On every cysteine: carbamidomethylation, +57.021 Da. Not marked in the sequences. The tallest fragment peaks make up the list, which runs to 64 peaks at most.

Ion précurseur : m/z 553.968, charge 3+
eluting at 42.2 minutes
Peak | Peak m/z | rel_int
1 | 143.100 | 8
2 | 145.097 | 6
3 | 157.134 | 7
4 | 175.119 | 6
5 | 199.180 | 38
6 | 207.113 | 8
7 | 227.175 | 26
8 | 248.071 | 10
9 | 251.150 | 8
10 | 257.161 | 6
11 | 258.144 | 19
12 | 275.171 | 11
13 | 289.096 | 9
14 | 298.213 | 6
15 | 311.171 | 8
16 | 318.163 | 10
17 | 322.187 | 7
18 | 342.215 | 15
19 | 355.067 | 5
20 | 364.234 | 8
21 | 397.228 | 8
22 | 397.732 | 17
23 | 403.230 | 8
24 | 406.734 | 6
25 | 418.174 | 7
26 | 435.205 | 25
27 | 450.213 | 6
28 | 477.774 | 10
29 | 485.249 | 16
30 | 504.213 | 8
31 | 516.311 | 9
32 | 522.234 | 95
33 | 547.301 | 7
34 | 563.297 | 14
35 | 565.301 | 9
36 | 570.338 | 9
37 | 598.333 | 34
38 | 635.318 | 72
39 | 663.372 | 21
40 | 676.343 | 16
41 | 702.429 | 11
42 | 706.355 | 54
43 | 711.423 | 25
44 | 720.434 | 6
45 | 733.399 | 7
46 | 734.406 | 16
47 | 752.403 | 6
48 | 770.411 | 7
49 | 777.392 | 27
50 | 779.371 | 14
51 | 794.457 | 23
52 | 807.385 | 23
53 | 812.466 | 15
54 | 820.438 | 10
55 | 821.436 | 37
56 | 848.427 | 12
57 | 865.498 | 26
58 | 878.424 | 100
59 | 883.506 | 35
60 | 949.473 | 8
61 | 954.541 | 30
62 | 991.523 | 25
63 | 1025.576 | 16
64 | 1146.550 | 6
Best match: YAIHLITAAALSCQK [99%]
PTMs: only the fixed ones | Calculated mass: 1658.8814 Da | Backbone bonds with an ion: 10 of 14 | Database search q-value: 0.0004 | Measured neutral mass: 1658.882 Da | Order taken from the database: Y1-H4, Q14-K15
Marked peaks:
* 275.171 = y2+
* 435.205 = y3+
* 522.234 = y4+
* 635.318 = y5+
* 318.163 = y5++
* 706.355 = y6+
* 777.392 = y7+
* 848.427 = y8+
* 949.473 = y9+
* 485.249 = b4+
* 598.333 = b5+
* 711.423 = b6+
* 812.466 = b7+
* 406.734 = b7++
* 883.506 = b8+
* 954.541 = b9+
* 477.774 = b9++
* 1025.576 = b10+
* 257.161 = y2-H2O+
* 258.144 = y2-NH3+
* 418.174 = y3-NH3+
* 794.457 = b7-H2O+
* 397.732 = b7-H2O++
* 865.498 = b8-H2O+
* 207.113 = a2+
* 570.338 = a5+
* 248.071 = internal SC
* 251.150 = internal IH
* 289.096 = internal CQ
* 322.187 = internal AIH
* 364.234 = internal IHL
Another precursor seems to contribute: LLAMEQMLR, charge 2, m/z 552.80; its peaks: y1+ 175.119, b2+ 227.175, b3+ 298.213, y4+ 547.301, y5+ 676.343, y6+ 807.385, y7+ 878.424

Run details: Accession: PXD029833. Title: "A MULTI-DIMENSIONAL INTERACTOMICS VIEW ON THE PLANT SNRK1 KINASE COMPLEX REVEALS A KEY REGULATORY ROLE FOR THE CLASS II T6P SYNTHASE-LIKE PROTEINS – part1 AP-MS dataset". The sample was prepared from Arabidopsis thaliana. Protein cleavage by trypsin.